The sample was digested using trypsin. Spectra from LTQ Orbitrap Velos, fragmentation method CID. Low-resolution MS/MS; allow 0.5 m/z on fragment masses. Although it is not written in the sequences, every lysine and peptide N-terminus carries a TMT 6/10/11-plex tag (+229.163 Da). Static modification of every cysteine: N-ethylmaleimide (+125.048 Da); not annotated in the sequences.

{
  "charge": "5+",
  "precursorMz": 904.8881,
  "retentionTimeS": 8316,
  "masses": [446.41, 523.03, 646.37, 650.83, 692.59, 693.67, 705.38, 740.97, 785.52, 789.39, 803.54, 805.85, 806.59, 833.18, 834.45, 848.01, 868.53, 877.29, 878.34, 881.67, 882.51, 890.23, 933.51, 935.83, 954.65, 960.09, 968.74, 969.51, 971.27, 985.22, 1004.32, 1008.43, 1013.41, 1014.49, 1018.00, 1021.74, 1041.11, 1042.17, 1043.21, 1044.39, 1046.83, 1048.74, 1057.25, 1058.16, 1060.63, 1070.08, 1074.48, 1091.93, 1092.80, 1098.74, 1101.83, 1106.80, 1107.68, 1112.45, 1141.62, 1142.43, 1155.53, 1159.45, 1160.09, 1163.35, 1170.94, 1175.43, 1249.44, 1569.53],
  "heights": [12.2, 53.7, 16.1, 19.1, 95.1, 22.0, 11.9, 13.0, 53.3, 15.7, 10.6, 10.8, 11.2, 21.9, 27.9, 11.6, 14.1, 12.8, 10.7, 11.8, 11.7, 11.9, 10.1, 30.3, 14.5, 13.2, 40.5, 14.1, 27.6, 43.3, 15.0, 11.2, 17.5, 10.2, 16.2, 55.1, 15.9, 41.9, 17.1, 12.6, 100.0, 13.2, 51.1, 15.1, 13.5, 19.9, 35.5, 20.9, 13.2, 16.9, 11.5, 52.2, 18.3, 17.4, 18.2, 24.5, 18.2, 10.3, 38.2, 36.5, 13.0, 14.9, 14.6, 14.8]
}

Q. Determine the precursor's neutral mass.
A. First m/z − 1.00728, then × 5: 4519.404 Da.

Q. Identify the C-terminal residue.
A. Lysine (K)

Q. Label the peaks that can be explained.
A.
ion	m/z
y5²⁺	446.41
y11²⁺	935.83
y12²⁺	971.27
y13²⁺	1021.74
y14²⁺	1057.25
y15²⁺	1106.80
y16²⁺	1163.35
y24²⁺	1569.53
y24³⁺	1046.83
y29³⁺	1160.09
y32³⁺	1249.44
b3	646.37
b7²⁺	523.03
b12²⁺	692.59
b13²⁺	740.97
b15²⁺	833.18
b16²⁺	868.53
b18²⁺	968.74
b19²⁺	1042.17
b20²⁺	1098.74
b21²⁺	1155.53
b14²⁺ or y9²⁺	789.39

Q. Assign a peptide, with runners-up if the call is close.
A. YRPEPGDGPGGAPPSAEAFLLVATAYETLKDEETRK (0.99)

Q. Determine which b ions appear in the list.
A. b3, b7, b12, b13, b15, b16, b18, b19, b20 and b21.